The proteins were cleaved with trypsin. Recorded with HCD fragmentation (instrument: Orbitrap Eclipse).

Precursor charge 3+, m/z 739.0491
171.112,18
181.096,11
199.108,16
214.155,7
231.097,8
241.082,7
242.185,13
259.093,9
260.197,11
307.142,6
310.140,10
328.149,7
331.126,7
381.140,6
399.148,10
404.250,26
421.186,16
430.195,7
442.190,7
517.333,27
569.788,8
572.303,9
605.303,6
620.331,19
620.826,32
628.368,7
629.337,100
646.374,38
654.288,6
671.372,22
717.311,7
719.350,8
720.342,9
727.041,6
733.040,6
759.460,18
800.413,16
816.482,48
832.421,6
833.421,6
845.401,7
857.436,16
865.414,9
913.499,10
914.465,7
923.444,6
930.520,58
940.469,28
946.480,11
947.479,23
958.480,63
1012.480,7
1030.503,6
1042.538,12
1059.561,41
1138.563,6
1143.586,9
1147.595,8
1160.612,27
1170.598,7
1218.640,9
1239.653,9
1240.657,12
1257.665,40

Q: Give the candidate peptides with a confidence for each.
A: IKSENVEGTPTENGLELGSLK
P(correct): 99%
Other possibilities: none close

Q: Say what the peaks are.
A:
629.337 y12++
958.480 b9+
930.520 y9+
816.482 y8+
1059.561 y10+
1257.665 y12+
646.374 y6+
620.826 y12-NH3++
940.469 b9-H2O+
1160.612 y11+
517.333 y5+
404.250 y4+
671.372 b6+
620.331 y12-H2O++
171.112 internal GL
759.460 y7+
199.108 internal TP
800.413 b7+
857.436 b8+
242.185 b2+
1042.538 y10-NH3+
1240.657 y12-H2O+ iso1
260.197 y2+
181.096 internal TP-H2O
913.499 y9-NH3+
310.140 internal PTE-H2O
572.303 b5+
1239.653 y12-H2O+
1143.586 y11-NH3+
720.342 b14-NH3++
231.097 internal TE
569.788 b11-H2O++
442.190 internal PTEN
430.195 internal SENV
328.149 internal PTE
331.126 internal SEN
628.368 y6-H2O+
1138.563 b11-H2O+
733.040 prec-H2O+++

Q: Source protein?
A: DNA topoisomerase 2-alpha (TOP2A, P41515), residues 1234 to 1254.

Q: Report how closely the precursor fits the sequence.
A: The computed m/z is 739.0533; the error is therefore -5.6 ppm.

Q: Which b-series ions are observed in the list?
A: b2, b5, b6, b7, b8 and b9.